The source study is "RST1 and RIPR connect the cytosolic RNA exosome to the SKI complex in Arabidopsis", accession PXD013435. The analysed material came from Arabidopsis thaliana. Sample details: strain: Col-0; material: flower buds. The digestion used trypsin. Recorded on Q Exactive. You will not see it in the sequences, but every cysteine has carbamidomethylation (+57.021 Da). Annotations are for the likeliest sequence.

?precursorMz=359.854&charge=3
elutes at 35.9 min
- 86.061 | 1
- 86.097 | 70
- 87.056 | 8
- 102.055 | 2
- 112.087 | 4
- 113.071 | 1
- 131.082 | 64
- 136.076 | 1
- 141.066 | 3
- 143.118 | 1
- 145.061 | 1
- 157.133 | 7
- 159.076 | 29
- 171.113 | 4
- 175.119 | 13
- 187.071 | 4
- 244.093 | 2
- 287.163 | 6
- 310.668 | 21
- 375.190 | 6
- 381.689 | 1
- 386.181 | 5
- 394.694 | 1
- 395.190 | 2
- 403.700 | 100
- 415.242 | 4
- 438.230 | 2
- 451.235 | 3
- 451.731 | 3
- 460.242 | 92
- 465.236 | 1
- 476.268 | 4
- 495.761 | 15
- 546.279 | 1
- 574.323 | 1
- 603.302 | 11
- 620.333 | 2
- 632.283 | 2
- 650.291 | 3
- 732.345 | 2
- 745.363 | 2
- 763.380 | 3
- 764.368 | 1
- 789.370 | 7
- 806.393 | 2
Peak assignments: y1 +R = 175.119; y5 = 620.333; y5 2+ = 310.668; y6 2+ +E = 375.190; y7 +G = 806.393; y7 2+ = 403.700; y8 2+ +I = 460.242; y9 2+ +A = 495.761; b2 +SA = 159.076; y3-NH3 = 415.242; y4-NH3 = 546.279; y5-NH3 = 603.302; y6-NH3 = 732.345; y7-NH3 = 789.370; y7-H2O 2+ = 394.694; y7-NH3 2+ = 395.190; y8-H2O 2+ = 451.235; y8-NH3 2+ = 451.731; b2-H2O = 141.066; a2 = 131.082; internal IG-CO = 143.118; internal IG = 171.113; internal GE = 187.071; internal GEG = 244.093; immonium L/I = 86.097; immonium E = 102.055; immonium R-NH3 = 112.087
Top hit: SAIGEGMTRR, probability 99%
PTMs: none
Calculated monoisotopic mass: 1076.5397 Da
Explained intensity: 90%
Backbone bonds with an ion: 6 of 9
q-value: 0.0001
Order not shown by the fragments: G6-R9